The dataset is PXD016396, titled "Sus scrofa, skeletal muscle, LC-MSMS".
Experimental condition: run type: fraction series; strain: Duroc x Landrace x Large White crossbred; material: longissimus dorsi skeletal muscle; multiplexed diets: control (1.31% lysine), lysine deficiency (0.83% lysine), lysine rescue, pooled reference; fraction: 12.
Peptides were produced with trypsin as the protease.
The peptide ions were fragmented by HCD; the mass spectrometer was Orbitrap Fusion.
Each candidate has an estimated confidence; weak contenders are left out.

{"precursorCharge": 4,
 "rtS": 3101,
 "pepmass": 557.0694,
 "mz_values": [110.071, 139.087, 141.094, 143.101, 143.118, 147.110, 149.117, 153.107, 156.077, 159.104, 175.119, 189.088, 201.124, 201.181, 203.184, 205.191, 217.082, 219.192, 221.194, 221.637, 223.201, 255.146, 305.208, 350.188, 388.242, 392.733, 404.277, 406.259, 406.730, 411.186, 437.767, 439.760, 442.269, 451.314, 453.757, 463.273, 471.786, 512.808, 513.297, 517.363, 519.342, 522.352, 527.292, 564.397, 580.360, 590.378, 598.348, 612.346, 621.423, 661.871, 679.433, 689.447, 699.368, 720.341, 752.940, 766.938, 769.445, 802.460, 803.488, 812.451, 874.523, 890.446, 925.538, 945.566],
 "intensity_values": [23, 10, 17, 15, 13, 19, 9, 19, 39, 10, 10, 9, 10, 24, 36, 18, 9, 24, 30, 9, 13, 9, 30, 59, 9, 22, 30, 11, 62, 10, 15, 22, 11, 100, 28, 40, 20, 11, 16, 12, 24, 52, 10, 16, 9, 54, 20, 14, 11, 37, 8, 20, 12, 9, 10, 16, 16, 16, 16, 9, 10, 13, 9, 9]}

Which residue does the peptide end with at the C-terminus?
K (lysine).

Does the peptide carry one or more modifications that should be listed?
Yes, this peptide has an iTRAQ 8-plex tag on the N-terminus and an iTRAQ 8-plex tag on K16.

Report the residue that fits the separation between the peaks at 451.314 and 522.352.
The gap comes to 71.038. The residue that fits is alanine (A), residue mass 71.037.

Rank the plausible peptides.
(itraq8)-TLAVNAAQDSTDLVAK(itraq8), high

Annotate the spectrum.
451.314  y(1)
590.378  b(3)
522.352  y(2)
519.342  b(2)
689.447  b(4)
803.488  b(5)
406.259  b(1)
621.423  y(3)
874.523  b(6)
945.566  b(7)